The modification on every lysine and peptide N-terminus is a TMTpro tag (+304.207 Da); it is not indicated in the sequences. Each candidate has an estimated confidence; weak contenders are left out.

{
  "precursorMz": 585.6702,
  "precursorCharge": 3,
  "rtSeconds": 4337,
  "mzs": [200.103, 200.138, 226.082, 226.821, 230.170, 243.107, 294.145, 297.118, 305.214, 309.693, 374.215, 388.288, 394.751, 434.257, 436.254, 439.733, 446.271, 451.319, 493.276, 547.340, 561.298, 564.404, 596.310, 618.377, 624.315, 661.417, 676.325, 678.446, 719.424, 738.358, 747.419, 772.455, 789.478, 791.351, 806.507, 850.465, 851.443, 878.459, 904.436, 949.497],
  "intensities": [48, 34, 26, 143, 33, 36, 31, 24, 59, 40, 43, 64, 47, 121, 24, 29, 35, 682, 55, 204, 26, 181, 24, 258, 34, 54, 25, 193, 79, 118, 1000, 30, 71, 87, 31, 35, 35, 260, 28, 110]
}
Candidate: ELAEMAQNIK
Certainty: near certain
Also possible: none
PTMs: only the fixed ones
Chemical formula: C64[13C]14H133N15[15N]4O23S
Theoretical neutral mass: 1753.9894 Da
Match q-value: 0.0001
Protein: Uncharacterized protein (Bd0414, Q6MQP6)
Protein positions: 46-55
Organism: Bdellovibrio bacteriovorus
Peak labels:
int. AQ: 200.103
int. QN: 243.107
whole tag: 305.214
b1: 434.257
y1: 451.319
b2: 547.340
y2: 564.404
b3: 618.377
y3-NH3: 661.417
y3: 678.446
a4: 719.424
b4: 747.419
y4-NH3: 789.478
y4: 806.507
a5: 850.465
b5: 878.459
b6: 949.497

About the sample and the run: The biological material was derived from Bdellovibrio bacteriovorus HD100. The sample: strain: HD100 and K-12 MG1655; material: cell pellet; genotype: wild type; medium: Ca/HEPES buffer. Proteins were cut into peptides with trypsin. Acquired on Orbitrap Fusion Lumos.